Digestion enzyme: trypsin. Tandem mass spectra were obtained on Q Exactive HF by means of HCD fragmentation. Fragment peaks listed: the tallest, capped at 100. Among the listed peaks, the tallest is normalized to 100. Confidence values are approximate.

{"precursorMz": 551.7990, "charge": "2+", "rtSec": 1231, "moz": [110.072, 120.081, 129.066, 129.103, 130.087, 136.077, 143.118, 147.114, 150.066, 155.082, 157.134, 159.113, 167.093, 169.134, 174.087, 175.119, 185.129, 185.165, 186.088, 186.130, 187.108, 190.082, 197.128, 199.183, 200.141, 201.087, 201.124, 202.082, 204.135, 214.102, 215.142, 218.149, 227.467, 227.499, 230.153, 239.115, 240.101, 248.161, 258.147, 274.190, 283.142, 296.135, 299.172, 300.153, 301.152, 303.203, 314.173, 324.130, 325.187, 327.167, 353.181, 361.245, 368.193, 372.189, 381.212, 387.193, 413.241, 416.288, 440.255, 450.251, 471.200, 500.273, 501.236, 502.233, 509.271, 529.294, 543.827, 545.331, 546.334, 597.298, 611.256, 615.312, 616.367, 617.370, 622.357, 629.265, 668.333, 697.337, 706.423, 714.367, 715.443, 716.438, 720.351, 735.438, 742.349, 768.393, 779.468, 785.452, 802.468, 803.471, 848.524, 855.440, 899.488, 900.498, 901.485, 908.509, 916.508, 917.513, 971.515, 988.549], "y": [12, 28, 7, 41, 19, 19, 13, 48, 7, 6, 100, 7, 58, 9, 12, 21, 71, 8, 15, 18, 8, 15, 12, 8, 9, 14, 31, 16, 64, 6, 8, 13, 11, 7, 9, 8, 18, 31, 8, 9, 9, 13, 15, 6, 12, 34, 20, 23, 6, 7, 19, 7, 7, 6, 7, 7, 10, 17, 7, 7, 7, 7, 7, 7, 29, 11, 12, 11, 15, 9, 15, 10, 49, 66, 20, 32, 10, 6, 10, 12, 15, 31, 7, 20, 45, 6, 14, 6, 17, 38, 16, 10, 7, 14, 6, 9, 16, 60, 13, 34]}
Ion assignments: 147.114 (y1 +K), 248.161 (y2 +T), 361.245 (y3 +L), 779.468 (y7), 908.509 (y8 +E), 324.130 (b2 +H(+57.02)E), 471.200 (b3 +F), 629.265 (b5 +SA), 742.349 (b6 +L), 855.440 (b7 +L), 129.103 (y1-H2O), 130.087 (y1-NH3), 230.153 (y2-H2O), 611.256 (b5-H2O), 167.093 (a1), 296.135 (a2), 110.072 (immonium H), 120.081 (immonium F)
Plausible peptides: {"H(+57.02)EFSALLTK": "weak, 55%", "(+57.02)-HEFSALLTK": "very weak, 30%"}
Localization is not certain.
Observed mass: 1101.583 Da